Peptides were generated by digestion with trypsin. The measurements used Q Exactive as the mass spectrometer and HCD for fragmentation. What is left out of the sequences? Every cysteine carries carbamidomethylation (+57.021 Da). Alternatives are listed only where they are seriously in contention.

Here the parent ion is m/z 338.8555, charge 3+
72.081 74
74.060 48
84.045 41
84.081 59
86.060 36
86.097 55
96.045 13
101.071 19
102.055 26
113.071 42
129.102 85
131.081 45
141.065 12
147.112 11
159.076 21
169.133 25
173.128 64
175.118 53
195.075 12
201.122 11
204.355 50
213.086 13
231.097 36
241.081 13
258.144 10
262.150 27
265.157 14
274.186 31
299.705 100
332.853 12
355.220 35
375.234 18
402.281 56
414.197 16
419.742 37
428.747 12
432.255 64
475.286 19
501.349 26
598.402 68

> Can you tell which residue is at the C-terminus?
R (arginine).

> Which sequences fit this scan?
* GTEEPVKVR [firm]

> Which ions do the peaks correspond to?
175.118 → y1
274.186 → y2
402.281 → y3
501.349 → y4
598.402 → y5
299.705 → y5^2
428.747 → y7^2
159.076 → b2
355.220 → y6-18^2
419.742 → y7-18^2
141.065 → b2-18
131.081 → a2
332.853 → precursor-18^3
213.086 → int. TE-18
231.097 → int. TE
72.081 → imm V
74.060 → imm T
84.045 → imm E-18
84.081 → imm K-17
102.055 → imm E

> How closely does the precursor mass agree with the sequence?
Referenced to the computed m/z of 338.8575, the error is -5.8 ppm.

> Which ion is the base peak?
m/z: 299.705 | Ion: y5^2 | Description: the last 5 residues (PVKVR), charge 2+

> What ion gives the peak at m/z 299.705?
Peak at m/z 299.705, assigned y5^2: the last 5 residues (PVKVR), charge 2+.

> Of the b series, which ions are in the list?
b2.